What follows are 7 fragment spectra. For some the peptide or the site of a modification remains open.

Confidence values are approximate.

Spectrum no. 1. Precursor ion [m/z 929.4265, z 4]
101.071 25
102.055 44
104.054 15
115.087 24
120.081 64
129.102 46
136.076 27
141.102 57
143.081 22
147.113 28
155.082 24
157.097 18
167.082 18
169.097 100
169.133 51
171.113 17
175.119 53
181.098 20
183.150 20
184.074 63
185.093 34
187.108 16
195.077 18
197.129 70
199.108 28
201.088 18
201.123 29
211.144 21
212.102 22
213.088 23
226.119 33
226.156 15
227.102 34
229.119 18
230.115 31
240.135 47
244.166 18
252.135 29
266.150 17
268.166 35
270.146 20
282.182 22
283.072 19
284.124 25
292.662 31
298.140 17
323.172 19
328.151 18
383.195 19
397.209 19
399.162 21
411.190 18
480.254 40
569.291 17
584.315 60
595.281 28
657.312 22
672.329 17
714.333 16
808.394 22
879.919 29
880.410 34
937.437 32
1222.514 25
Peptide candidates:
* TQDSQS[Phospho]AVPSPTRHESQPPAPAGPSSVENVDSFAR at M+1 (confidence 20%)
* TQDS[Phospho]QSAVPSPTRHESQPPAPAGPSSVENVDSFAR at M+1 (confidence 15%)
* TQDSQSAVPS[Phospho]PTRHESQPPAPAGPSSVENVDSFAR at M+1 (confidence 15%)
Positional isomers that this scan does not fully resolve.
Annotation (top candidate):
101.071 25 imm. Q
102.055 44 imm. E
104.054 15 ?
115.087 24 ?
120.081 64 imm. F
129.102 46 ?
136.076 27 ?
141.102 57 ?
143.081 22 ?
147.113 28 ?
155.082 24 ?
157.097 18 ?
167.082 18 ?
169.097 100 ?
169.133 51 ?
171.113 17 ?
175.119 53 y1
181.098 20 ?
183.150 20 ?
184.074 63 ?
185.093 34 ?
187.108 16 ?
195.077 18 ?
197.129 70 ?
199.108 28 ?
201.088 18 ?
201.123 29 ?
211.144 21 ?
212.102 22 b2-H2O
213.088 23 b2-NH3
226.119 33 ?
226.156 15 ?
227.102 34 ?
229.119 18 ?
230.115 31 b2
240.135 47 ?
244.166 18 ?
252.135 29 ?
266.150 17 ?
268.166 35 ?
270.146 20 ?
282.182 22 ?
283.072 19 ?
284.124 25 ?
292.662 31 ?
298.140 17 y5++
323.172 19 ?
328.151 18 ?
383.195 19 ?
397.209 19 ?
399.162 21 ?
411.190 18 ?
480.254 40 y4
569.291 17 ?
584.315 60 ?
595.281 28 y5
657.312 22 ?
672.329 17 ?
714.333 16 ?
808.394 22 y7
879.919 29 ?
880.410 34 ?
937.437 32 y8
1222.514 25 ?

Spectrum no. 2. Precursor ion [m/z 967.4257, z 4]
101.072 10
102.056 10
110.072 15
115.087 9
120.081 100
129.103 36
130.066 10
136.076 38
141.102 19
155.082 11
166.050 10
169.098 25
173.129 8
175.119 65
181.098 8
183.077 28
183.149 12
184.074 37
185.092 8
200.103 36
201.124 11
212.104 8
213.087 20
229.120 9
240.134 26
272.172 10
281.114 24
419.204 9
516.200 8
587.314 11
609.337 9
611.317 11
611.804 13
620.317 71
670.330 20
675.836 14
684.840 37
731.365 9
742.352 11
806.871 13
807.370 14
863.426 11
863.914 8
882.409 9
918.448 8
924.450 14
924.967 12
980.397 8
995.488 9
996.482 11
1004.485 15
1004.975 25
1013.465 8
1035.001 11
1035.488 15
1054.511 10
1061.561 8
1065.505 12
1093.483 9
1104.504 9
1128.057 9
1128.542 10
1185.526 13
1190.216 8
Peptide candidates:
* AQNGS[Phospho]DGTNYTRHSLDTNQIEDEPPMGGGRPSIDR at M+1 (confidence 25%)
* AQNGSDGTNYTRHS[Phospho]LDTNQIEDEPPMGGGRPSIDR at M+1 (confidence 15%)
* AQN[Deamidated]GS[Phospho]DGTNYTRHSLDTNQIEDEPPMGGGRPSIDR (confidence 10%)
* AQNGSDGT[Phospho]NYTRHSLDTNQIEDEPPMGGGRPSIDR at M+1 (confidence 10%)
Annotation (top candidate):
101.072 10 imm. Q
102.056 10 imm. E
110.072 15 imm. H
115.087 9 ?
120.081 100 ?
129.103 36 ?
130.066 10 ?
136.076 38 imm. Y
141.102 19 ?
155.082 11 ?
166.050 10 ?
169.098 25 ?
173.129 8 ?
175.119 65 y1
181.098 8 ?
183.077 28 b2-NH3
183.149 12 ?
184.074 37 ?
185.092 8 ?
200.103 36 b2
201.124 11 ?
212.104 8 ?
213.087 20 ?
229.120 9 ?
240.134 26 ?
272.172 10 ?
281.114 24 ?
419.204 9 ?
516.200 8 ?
587.314 11 y5
609.337 9 ?
611.317 11 y12-H2O++
611.804 13 y12-NH3++
620.317 71 y12++
670.330 20 ?
675.836 14 y13-H2O++
684.840 37 y13++
731.365 9 ?
742.352 11 y14++
806.871 13 y15++
807.370 14 y15++ iso1
863.426 11 ?
863.914 8 ?
882.409 9 ?
918.448 8 y17-H2O++
924.450 14 ?
924.967 12 ?
980.397 8 ?
995.488 9 ?
996.482 11 ?
1004.485 15 ?
1004.975 25 ?
1013.465 8 ?
1035.001 11 y19++
1035.488 15 ?
1054.511 10 ?
1061.561 8 ?
1065.505 12 ?
1093.483 9 ?
1104.504 9 ?
1128.057 9 ?
1128.542 10 ?
1185.526 13 ?
1190.216 8 ?

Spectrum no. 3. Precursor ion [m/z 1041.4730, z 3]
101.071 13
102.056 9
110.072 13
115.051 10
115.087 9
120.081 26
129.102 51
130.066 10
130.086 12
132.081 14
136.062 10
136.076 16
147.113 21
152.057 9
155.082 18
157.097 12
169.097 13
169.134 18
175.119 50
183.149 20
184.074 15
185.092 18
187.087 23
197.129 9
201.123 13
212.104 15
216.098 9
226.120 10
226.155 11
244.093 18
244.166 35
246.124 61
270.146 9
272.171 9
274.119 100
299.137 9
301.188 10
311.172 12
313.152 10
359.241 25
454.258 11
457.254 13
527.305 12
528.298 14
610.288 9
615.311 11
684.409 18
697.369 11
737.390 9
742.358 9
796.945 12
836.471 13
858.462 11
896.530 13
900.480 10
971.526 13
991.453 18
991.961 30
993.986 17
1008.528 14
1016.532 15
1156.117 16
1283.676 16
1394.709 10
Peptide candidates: no reliable match

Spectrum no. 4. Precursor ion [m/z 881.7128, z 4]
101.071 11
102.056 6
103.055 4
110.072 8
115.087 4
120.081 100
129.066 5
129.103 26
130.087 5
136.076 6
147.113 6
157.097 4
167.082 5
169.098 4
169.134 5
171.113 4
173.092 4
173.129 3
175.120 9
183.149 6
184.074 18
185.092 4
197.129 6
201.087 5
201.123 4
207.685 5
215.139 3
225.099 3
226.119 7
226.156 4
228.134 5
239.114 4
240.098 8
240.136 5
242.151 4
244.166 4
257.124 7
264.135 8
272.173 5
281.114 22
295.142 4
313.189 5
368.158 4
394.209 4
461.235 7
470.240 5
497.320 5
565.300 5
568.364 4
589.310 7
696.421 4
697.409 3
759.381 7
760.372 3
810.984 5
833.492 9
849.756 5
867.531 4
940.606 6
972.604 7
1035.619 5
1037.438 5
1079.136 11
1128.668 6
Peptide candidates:
* RFDAVTS[Phospho]PTLVSGS[Phospho]PLITSRPVTVAIQAPKPR at M+2 (confidence 65%)
* RFDAVT[Phospho]SPTLVSGS[Phospho]PLITSRPVTVAIQAPKPR at M+2 (confidence 15%)
* RFDAVTSPT[Phospho]LVSGS[Phospho]PLITSRPVTVAIQAPKPR at M+2 (confidence 5%)
Positional isomers that this scan does not fully resolve.
Annotation (top candidate):
101.071 11 imm. Q
102.056 6 ?
103.055 4 ?
110.072 8 ?
115.087 4 ?
120.081 100 imm. F
129.066 5 ?
129.103 26 ?
130.087 5 ?
136.076 6 ?
147.113 6 ?
157.097 4 ?
167.082 5 ?
169.098 4 ?
169.134 5 ?
171.113 4 ?
173.092 4 ?
173.129 3 ?
175.120 9 y1
183.149 6 ?
184.074 18 ?
185.092 4 ?
197.129 6 ?
201.087 5 ?
201.123 4 ?
207.685 5 ?
215.139 3 ?
225.099 3 ?
226.119 7 ?
226.156 4 ?
228.134 5 ?
239.114 4 ?
240.098 8 ?
240.136 5 ?
242.151 4 ?
244.166 4 ?
257.124 7 ?
264.135 8 ?
272.173 5 y2
281.114 22 ?
295.142 4 ?
313.189 5 AIQ internal
368.158 4 ?
394.209 4 ?
461.235 7 ?
470.240 5 ?
497.320 5 y4
565.300 5 ?
568.364 4 y5
589.310 7 b5
696.421 4 y6
697.409 3 ?
759.381 7 b7-H3PO4
760.372 3 ?
810.984 5 y15++
833.492 9 ?
849.756 5 ?
867.531 4 y16++
940.606 6 ?
972.604 7 y18++
1035.619 5 y20-H3PO4++
1037.438 5 b9-H2O
1079.136 11 y21-H3PO4++
1128.668 6 y22-H3PO4++

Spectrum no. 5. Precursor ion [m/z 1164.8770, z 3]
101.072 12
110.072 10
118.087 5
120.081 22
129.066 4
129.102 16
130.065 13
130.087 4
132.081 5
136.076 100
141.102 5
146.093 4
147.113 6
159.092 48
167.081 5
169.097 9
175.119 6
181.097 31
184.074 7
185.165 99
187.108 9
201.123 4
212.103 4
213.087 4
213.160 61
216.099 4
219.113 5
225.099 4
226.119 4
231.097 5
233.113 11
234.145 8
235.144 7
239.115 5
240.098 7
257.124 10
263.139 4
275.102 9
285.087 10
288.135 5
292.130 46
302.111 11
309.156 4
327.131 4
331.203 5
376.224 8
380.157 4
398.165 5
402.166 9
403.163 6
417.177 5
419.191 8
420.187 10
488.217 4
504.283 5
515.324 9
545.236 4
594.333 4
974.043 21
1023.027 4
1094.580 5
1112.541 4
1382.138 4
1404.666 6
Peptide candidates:
* IVYQQSAFAALS[Phospho]PKEEEDERELVETEWDV at M+2 (confidence 75%)
Annotation:
101.072 12 imm. Q
110.072 10 ?
118.087 5 y1
120.081 22 imm. F
129.066 4 ?
129.102 16 ?
130.065 13 ?
130.087 4 ?
132.081 5 ?
136.076 100 imm. Y
141.102 5 ?
146.093 4 ?
147.113 6 ?
159.092 48 imm. W
167.081 5 ?
169.097 9 ?
175.119 6 ?
181.097 31 ?
184.074 7 ?
185.165 99 a2
187.108 9 ?
201.123 4 ?
212.103 4 ?
213.087 4 ET-H2O internal
213.160 61 b2
216.099 4 QS internal
219.113 5 AF internal
225.099 4 ?
226.119 4 ?
231.097 5 ET internal
233.113 11 y2
234.145 8 ?
235.144 7 VY-CO internal
239.115 5 ?
240.098 7 ?
257.124 10 QQ internal
263.139 4 VY internal
275.102 9 ?
285.087 10 ?
288.135 5 ?
292.130 46 YQ internal
302.111 11 ?
309.156 4 ?
327.131 4 ?
331.203 5 ?
376.224 8 b3
380.157 4 ?
398.165 5 ?
402.166 9 ?
403.163 6 ?
417.177 5 TEW internal
419.191 8 y3
420.187 10 YQQ internal
488.217 4 ?
504.283 5 b4
515.324 9 ?
545.236 4 ?
594.333 4 ?
974.043 21 ?
1023.027 4 ?
1094.580 5 ?
1112.541 4 ?
1382.138 4 ?
1404.666 6 y11

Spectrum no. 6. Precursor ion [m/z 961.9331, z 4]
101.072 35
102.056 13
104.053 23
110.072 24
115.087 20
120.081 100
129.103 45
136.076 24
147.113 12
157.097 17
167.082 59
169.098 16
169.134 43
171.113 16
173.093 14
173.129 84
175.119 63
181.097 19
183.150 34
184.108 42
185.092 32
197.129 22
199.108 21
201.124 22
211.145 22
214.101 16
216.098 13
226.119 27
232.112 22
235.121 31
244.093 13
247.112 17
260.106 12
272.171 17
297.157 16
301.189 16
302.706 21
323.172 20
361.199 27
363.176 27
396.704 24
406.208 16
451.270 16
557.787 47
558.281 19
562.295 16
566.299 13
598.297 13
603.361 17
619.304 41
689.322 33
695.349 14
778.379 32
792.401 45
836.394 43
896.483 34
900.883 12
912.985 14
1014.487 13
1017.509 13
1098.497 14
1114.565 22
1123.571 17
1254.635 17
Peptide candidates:
* S[Phospho]LNVVRDEVEMTPVPSPLPHQPN[Deamidated]EM[Oxidation]DFPGEGSSR (confidence 30%)
* S[Phospho]LNVVRDEVEMTPVPSPLPHQPNEM[Oxidation]DFPGEGSSR at M+1 (confidence 15%)
* S[Phospho]LNVVRDEVEMTPVPSPLPHQ[Deamidated]PNEM[Oxidation]DFPGEGSSR (confidence 10%)
A deamidated peptide is hard to tell from a heavier isotope of the unmodified one.
Annotation (top candidate):
101.072 35 imm. Q
102.056 13 imm. E
104.053 23 imm. M
110.072 24 imm. H
115.087 20 ?
120.081 100 imm. F
129.103 45 ?
136.076 24 ?
147.113 12 ?
157.097 17 ?
167.082 59 ?
169.098 16 ?
169.134 43 ?
171.113 16 ?
173.093 14 ?
173.129 84 ?
175.119 63 y1
181.097 19 ?
183.150 34 ?
184.108 42 ?
185.092 32 ?
197.129 22 ?
199.108 21 ?
201.124 22 ?
211.145 22 ?
214.101 16 ?
216.098 13 ?
226.119 27 ?
232.112 22 ?
235.121 31 ?
244.093 13 GEG internal
247.112 17 ?
260.106 12 ?
272.171 17 ?
297.157 16 b3-H3PO4
301.189 16 ?
302.706 21 ?
323.172 20 ?
361.199 27 ?
363.176 27 ?
396.704 24 ?
406.208 16 y4
451.270 16 ?
557.787 47 ?
558.281 19 ?
562.295 16 b10-H3PO4++
566.299 13 ?
598.297 13 ?
603.361 17 ?
619.304 41 ?
689.322 33 y7
695.349 14 ?
778.379 32 ?
792.401 45 ?
836.394 43 y8
896.483 34 ?
900.883 12 ?
912.985 14 ?
1014.487 13 ?
1017.509 13 ?
1098.497 14 y20++
1114.565 22 ?
1123.571 17 b10-H3PO4
1254.635 17 b11-H3PO4

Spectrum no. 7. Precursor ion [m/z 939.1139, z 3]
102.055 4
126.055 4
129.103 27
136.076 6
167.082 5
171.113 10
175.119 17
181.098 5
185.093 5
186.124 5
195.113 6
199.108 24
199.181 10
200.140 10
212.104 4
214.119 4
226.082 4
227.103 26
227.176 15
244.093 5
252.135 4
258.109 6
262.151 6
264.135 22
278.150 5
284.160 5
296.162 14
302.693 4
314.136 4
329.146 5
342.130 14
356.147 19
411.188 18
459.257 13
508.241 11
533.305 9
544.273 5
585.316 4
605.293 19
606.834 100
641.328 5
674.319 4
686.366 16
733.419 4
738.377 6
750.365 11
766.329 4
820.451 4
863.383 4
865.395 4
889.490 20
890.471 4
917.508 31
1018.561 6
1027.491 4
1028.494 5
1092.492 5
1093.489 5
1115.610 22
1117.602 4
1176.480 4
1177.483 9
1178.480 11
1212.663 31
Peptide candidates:
* SSTAKS[Phospho]PPPPTDPEEPPTPSSIGTSIR at M+2 (confidence 55%)
* S[Phospho]STAKSPPPPTDPEEPPTPSSIGTSIR at M+2 (confidence 15%)
* SS[Phospho]TAKSPPPPTDPEEPPTPSSIGTSIR at M+2 (confidence 10%)
* SST[Phospho]AKSPPPPTDPEEPPTPSSIGTSIR at M+2 (confidence 5%)
Positional isomers that this scan does not fully resolve.
Annotation (top candidate):
102.055 4 imm. E
126.055 4 ?
129.103 27 ?
136.076 6 ?
167.082 5 ?
171.113 10 ?
175.119 17 y1
181.098 5 ?
185.093 5 ?
186.124 5 ?
195.113 6 ?
199.108 24 ?
199.181 10 ?
200.140 10 ?
212.104 4 ?
214.119 4 ?
226.082 4 ?
227.103 26 ?
227.176 15 ?
244.093 5 ?
252.135 4 ?
258.109 6 b3-H2O
262.151 6 ?
264.135 22 ?
278.150 5 PPT-H2O internal
284.160 5 ?
296.162 14 PPT internal
302.693 4 ?
314.136 4 PTD internal
329.146 5 b4-H2O
342.130 14 DPE internal
356.147 19 PEE internal
411.188 18 PPTD internal
459.257 13 y9++
508.241 11 PPPTD internal
533.305 9 y5
544.273 5 b6-H3PO4
585.316 4 ?
605.293 19 PPPPTD internal
606.834 100 y12++
641.328 5 b7-H3PO4
674.319 4 ?
686.366 16 ?
733.419 4 y7
738.377 6 b8-H3PO4
750.365 11 ?
766.329 4 ?
820.451 4 y8
863.383 4 ?
865.395 4 ?
889.490 20 ?
890.471 4 ?
917.508 31 y9
1018.561 6 y10
1027.491 4 ?
1028.494 5 ?
1092.492 5 ?
1093.489 5 ?
1115.610 22 y11
1117.602 4 ?
1176.480 4 ?
1177.483 9 ?
1178.480 11 ?
1212.663 31 y12

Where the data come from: Species of origin: Neurospora crassa. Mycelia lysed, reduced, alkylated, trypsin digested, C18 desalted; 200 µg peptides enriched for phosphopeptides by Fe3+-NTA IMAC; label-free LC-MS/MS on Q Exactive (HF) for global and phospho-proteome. Enzyme used for proteolysis: trypsin.